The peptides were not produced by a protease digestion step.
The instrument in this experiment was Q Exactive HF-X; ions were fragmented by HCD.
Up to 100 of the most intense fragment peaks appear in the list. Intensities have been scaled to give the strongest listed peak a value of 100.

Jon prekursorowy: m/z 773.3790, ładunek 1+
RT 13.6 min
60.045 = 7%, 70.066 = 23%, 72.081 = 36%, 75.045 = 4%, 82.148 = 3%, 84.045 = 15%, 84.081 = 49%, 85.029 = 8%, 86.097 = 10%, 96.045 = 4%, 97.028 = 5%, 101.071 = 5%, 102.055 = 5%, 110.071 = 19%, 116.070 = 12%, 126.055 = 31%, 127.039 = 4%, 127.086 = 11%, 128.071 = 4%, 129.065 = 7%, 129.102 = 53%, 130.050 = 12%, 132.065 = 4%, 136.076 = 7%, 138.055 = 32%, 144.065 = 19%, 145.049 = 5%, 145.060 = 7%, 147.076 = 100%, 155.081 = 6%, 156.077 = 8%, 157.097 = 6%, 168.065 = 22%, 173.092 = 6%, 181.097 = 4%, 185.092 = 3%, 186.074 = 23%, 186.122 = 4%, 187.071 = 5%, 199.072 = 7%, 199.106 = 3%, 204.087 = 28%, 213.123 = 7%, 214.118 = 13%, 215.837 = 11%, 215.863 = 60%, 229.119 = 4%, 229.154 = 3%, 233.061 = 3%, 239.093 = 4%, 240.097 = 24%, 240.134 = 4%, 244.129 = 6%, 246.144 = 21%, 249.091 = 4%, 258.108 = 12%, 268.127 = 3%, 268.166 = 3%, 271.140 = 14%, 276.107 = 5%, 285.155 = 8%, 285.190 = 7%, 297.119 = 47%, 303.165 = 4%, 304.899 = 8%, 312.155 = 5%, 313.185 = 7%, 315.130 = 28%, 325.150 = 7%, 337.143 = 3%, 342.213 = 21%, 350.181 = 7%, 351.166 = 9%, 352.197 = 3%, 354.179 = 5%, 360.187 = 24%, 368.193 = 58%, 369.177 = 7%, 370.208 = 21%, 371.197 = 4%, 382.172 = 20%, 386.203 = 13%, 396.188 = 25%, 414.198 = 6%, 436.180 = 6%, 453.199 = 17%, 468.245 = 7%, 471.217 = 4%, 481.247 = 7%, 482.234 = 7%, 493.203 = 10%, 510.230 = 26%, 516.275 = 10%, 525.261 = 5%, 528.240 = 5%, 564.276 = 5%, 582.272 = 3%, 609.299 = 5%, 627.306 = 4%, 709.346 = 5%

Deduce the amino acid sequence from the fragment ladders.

The neutral mass is 772.372 Da for the 1+ precursor at m/z 773.3790.

y series | from C-terminus | start H2O + H+ (19.018):
y1 147.076: +128.058 = Q
y2 246.144: +99.068 = V
y3 303.165: +57.021 = G
y4 360.187: +57.022 = G
y(n) 516.275: +156.088 = perhaps R, or G + V (order unknown)
Interval from the last y ion to the full peptide (MH+): 257.10 = perhaps A + W, or E + Q (order unknown)

Take a proton (1.007) as the start and read the b series from the N-terminus:
b2 258.108: +257.101 = perhaps A + W, or E + Q (order unknown)
b3 315.130: +57.022 = G
b4 414.198: +99.068 = V
b5 471.217: +57.019 = G
b6 528.240: +57.023 = G
b7 627.306: +99.066 = V
Step from the final b ion to the whole peptide (MH+ - H2O): 128.06 = Q

Sequence with mass gaps: <257.101>GVGGVQ.

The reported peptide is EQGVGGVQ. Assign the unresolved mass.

Gap 257.101 -> EQ (257.101)
Its calculated mass is 772.372 Da, and the precursor gives 772.372.

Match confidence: 0.99
Peak labels:
- immonium V, 72.081
- immonium E-H2O, 84.045
- immonium Q, 101.071
- a1, 102.055
- y1-H2O, 129.065
- y1, 147.076
- int GVG, 214.118
- y2, 246.144
- b2, 258.108
- int GVGG, 271.140
- y3-H2O, 285.155
- y3, 303.165
- int VGGV, 313.185
- b3, 315.130
- y4, 360.187
- a4, 386.203
- b4-H2O, 396.188
- b4, 414.198
- b5, 471.217
- b6-H2O, 510.230
- y6, 516.275
- b6, 528.240
- b7-H2O, 609.299
- b7, 627.306